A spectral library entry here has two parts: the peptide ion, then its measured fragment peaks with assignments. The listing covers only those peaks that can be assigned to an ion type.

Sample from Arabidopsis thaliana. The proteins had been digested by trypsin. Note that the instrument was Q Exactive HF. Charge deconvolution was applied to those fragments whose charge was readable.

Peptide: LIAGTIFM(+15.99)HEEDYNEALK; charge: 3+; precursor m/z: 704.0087
147.113 194 y1
199.181 999 a2
227.175 382 b2
230.114 65 int(AGT)
242.150 80 int(IAG)
260.197 97 y2
737.389 76 y6
906.913 197 y15^2
981.454 108 y8
1247.555 257 y10
1477.659 99 y12-CH4SO
1654.748 109 y13
1748.816 144 y15-CH4SO
1755.780 78 y14
1819.849 576 y16-CH4SO
1865.832 221 y16-H2O
1883.849 938 y16
1996.935 91 y17
Probability correct: 0.99

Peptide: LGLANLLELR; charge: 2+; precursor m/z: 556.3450
86.097 999 imm. L/I
87.056 16 imm. N
143.118 91 a2
157.134 67 int(LA-CO)
158.092 12 y1-NH3
171.113 226 b2
175.119 118 y1
185.128 75 int(LA)
186.087 37 int(AN)
200.139 18 int(NL-CO)
228.135 17 int(NL)
242.150 73 int(GLA)
271.175 22 y2-NH3
284.197 270 b3
288.203 220 y2
299.171 69 int(LAN)
327.239 53 a4
355.234 44 b4
356.190 25 int(GLAN)
399.234 13 y3-H2O
412.256 18 int(LANL)
417.245 182 y3
441.285 14 a5
452.250 130 b5-NH3
469.275 38 b5
471.290 15 y8^2
530.329 497 y4
547.344 26 precursor-H2O^2
554.364 14 a6
565.335 34 b6-NH3
582.360 20 b6
643.414 240 y5
740.427 35 y6-NH3
757.456 625 y6
811.470 32 y7-NH3
828.494 735 y7
924.556 16 y8-NH3
941.577 115 y8
981.564 12 y9-NH3
998.598 362 y9
Probability correct: 0.99

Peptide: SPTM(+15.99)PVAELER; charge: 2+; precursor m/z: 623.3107
102.055 68 imm. E
157.097 473 a2
175.119 408 y1
185.092 351 b2
268.129 324 b3-H2O
286.139 346 b3
300.156 79 int(VAE)
328.132 98 int(PTM(+15.99)-H2O)
346.143 71 int(PTM(+15.99))
369.176 221 b4-CH4SO
407.227 93 y7^2
415.163 390 b4-H2O
417.244 133 y3
433.175 404 b4
546.286 112 y4
617.330 333 y5
813.447 999 y7
960.478 60 y8
Probability correct: 0.99

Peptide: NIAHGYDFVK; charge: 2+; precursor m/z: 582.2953
84.081 145 imm. K-NH3
86.097 386 imm. L/I
110.072 229 imm. H
120.081 280 imm. F
129.102 270 y1-H2O
130.086 212 y1-NH3
136.076 235 imm. Y
147.113 483 y1
181.109 46 int(AH-CO)
200.139 999 a2
209.103 109 int(AH)
228.134 428 b2
246.181 99 y2
299.171 116 b3
393.249 120 y3
408.237 45 a4
436.231 82 b4
473.175 59 int(HGYD)
508.278 42 y4
525.277 59 y9^2
671.342 46 y5
728.362 422 y6
771.342 198 b7
865.421 800 y7
890.414 98 a8
918.414 265 b8
936.458 931 y8
1017.485 72 b9
Probability correct: 0.99